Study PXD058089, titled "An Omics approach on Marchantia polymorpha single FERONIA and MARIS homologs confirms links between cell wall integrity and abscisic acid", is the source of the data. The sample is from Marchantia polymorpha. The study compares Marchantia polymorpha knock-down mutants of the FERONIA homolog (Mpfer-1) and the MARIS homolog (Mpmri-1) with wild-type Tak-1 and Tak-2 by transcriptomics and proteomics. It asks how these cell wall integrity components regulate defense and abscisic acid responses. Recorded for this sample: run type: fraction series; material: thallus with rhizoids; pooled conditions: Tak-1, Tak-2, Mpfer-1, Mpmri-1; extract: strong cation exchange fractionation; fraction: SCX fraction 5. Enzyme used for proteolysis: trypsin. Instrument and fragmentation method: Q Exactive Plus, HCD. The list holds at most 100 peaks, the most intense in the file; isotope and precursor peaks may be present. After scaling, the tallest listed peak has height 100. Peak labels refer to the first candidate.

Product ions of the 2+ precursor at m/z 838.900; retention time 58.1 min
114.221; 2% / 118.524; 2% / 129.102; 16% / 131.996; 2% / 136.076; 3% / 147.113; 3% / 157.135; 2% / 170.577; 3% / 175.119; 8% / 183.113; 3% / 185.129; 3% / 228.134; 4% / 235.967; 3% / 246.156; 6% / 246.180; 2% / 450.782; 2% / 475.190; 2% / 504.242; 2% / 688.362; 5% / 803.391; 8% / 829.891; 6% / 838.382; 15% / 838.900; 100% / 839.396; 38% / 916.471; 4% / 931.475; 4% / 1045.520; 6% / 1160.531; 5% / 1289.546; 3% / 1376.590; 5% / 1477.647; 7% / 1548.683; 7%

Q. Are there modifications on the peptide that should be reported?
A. Nope.

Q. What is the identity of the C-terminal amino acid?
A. Arginine, i.e. R.

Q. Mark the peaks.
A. 175.119 y1 +R, 246.156 y2 +A, 504.242 y4 +EE, 688.362 y6 +AL, 803.391 y7 +D, 916.471 y8 +I, 1045.520 y9 +E, 1160.531 y10 +D, 1477.647 y13 +TSE, 1548.683 y14 +A, 183.113 b2-NH3, 829.891 parent-H2O++, 838.900 parent++, 157.135 int. AL-CO, 185.129 int. AL, 839.396 parent++ isotope

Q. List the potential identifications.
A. KATSEDEIDALEEAR
How sure: high, 99%

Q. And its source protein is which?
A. AAA+ ATPase domain-containing protein (Mp_5g22990, A0AAF6BLB7), residues 643 to 657; it is shared, with other genes numbering 1.

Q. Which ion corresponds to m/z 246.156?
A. Identity of m/z 246.156: y2 - the last 2 residues (AR), charge 1+.

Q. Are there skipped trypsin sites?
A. Yes: after K1 (1 in all).

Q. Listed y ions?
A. y1, y2, y4, y6, y7, y8, y9, y10, y13 and y14.